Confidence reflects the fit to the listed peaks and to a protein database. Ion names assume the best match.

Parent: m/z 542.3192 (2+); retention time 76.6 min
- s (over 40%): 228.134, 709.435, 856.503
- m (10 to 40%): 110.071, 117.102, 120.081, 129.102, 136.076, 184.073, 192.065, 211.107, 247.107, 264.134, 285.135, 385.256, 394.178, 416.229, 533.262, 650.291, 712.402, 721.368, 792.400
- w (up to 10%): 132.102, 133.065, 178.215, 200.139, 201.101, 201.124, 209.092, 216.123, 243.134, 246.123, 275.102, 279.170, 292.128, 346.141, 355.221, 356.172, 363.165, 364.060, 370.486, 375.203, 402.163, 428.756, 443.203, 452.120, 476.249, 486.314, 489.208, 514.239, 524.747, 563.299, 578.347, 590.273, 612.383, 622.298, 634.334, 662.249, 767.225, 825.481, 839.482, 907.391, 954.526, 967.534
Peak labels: 132.102 -> y1 +I | 385.256 -> y3 +PR | 612.383 -> y5 +NL | 709.435 -> y6 +P | 355.221 -> y6^2 | 856.503 -> y7 +F | 428.756 -> y7^2 | 228.134 -> b2 +VQ | 375.203 -> b3 +F | 839.482 -> y7-17 | 967.534 -> y8-17 | 211.107 -> b2-17 | 200.139 -> a2 | 120.081 -> F immonium
ID: VQFPNLPRI - 99%
Precursor error: +0.2 ppm | Matched intensity: 44% | Bonds covered: 5 of 8 | Protein: Protein DDI1 homolog 2 (DDI2, Q5TDH0) | Neutral mass: 1082.624 Da
Likely co-fragmented peptide: QYASAFHFL, charge 2, m/z 542.27; its peaks: 279.170 -> y2 | 292.128 -> b2 | 363.165 -> b3 | 416.229 -> y3 | 563.299 -> y4 | 634.334 -> y5 | 721.368 -> y6 | 792.400 -> y7

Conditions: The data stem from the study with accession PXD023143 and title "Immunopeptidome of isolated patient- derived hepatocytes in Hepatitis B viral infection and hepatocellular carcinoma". The sample derives from Homo sapiens. The sample: extract: HLA-I bound peptides (immunoprecipitation). No protease step here; the peptides were measured undigested. Instrument used: Orbitrap Fusion Lumos. Fragmentation used: HCD.